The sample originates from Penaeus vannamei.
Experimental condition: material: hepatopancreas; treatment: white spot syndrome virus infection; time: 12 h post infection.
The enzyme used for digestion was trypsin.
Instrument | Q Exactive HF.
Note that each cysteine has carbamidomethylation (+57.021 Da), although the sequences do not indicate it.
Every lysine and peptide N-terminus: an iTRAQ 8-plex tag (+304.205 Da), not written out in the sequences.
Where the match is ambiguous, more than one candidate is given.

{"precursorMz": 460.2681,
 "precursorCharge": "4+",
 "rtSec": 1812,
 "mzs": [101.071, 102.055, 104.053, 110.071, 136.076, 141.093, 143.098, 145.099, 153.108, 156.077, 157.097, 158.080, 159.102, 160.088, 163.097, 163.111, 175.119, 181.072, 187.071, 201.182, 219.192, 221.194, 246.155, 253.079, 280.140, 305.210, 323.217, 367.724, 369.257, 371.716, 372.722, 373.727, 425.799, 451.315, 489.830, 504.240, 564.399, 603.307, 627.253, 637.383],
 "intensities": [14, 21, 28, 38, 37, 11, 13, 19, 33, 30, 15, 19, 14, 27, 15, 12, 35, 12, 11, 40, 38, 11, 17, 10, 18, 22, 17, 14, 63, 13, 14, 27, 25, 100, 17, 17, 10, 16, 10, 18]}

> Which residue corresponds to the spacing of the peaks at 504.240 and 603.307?
Delta = 99.067; match: valine (V) (residue mass 99.068).

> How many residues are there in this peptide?
It contains 10 residues.

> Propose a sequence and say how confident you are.
KLQQEVEEAR
Match confidence: very high, 99%

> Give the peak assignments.
  369.257 b1 2+
  175.119 y1
  425.799 b2 2+
  305.210 whole tag
  102.055 E immonium
  246.155 y2
  504.240 y4
  489.830 b3 2+
  603.307 y5
  101.071 Q immonium

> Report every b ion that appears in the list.
b1, b2 and b3.

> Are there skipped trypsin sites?
missed=1; after K1.